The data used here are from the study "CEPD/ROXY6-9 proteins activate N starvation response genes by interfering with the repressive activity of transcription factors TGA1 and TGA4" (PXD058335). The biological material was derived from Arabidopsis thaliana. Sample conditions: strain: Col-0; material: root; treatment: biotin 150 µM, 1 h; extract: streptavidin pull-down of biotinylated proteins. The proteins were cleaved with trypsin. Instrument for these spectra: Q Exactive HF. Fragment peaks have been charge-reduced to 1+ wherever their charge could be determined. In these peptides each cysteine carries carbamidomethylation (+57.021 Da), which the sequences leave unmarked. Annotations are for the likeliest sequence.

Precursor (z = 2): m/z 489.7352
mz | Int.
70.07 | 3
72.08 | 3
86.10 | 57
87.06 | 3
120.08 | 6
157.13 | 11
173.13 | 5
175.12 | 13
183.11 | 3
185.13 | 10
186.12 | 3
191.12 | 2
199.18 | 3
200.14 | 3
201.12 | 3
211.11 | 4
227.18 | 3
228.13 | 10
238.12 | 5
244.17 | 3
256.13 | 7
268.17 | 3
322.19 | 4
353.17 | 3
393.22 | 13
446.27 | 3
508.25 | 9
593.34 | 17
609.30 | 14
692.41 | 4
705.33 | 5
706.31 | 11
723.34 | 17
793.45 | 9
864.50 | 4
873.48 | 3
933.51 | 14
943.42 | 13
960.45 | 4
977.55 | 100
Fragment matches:
m/z 175.12: y1
m/z 322.19: y2
m/z 393.22: y3
m/z 508.25: y4
m/z 609.30: y5
m/z 723.34: y6
m/z 256.13: b2
m/z 705.33: y6-H2O
m/z 706.31: y6-NH3
m/z 238.12: b2-H2O
m/z 228.13: a2
m/z 86.10: L/I immonium
m/z 87.06: N immonium
m/z 120.08: F immonium
Call: (fo)-NLNTDAFR
Probability correct: 85%
PTMs: formylation on the N-terminus
Elemental formula: C41H63N13O15
Mass error: -0.8 ppm
Explained intensity: 42%
Bond coverage: 6 of 7
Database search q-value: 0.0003
Residues the ladder does not order: N1-L2